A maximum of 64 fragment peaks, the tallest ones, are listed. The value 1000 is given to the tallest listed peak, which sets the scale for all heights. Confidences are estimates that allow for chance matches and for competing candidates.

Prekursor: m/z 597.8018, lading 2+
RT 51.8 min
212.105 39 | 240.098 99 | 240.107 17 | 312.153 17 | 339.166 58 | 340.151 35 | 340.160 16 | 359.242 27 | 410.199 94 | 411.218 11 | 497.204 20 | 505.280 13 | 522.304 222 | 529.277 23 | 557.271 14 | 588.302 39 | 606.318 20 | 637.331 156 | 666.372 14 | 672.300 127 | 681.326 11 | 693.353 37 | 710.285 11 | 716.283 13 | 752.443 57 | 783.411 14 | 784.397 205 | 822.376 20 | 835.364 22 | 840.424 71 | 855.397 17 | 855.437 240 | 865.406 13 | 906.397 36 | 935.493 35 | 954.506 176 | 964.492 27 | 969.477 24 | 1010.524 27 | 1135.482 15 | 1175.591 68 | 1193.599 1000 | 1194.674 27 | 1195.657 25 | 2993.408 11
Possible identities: {"[-17.0265]-QEVAFDYALR": "90%"}
Molecular formula: C55H79N13O17
Theoretical neutral mass: 1193.5717 Da
Explained intensity: 34%
Measured neutral mass: 1193.589 Da
Stretches of unproven order: Q1-E2, A8-R10
Fragment matches: y3 (359.242), y4 (522.304), y5 (637.331), y6 (784.397), y7 (855.437), y8 (954.506), b3 (340.151), y4-NH3 (505.280), a3 (312.153), internal AFDY (497.204)

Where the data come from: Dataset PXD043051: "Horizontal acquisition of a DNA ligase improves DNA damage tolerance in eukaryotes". The sample material stems from Adineta vaga. Conditions of this sample: material: whole animal soluble protein extract. Protein cleavage by trypsin. Data were collected on timsTOF Pro.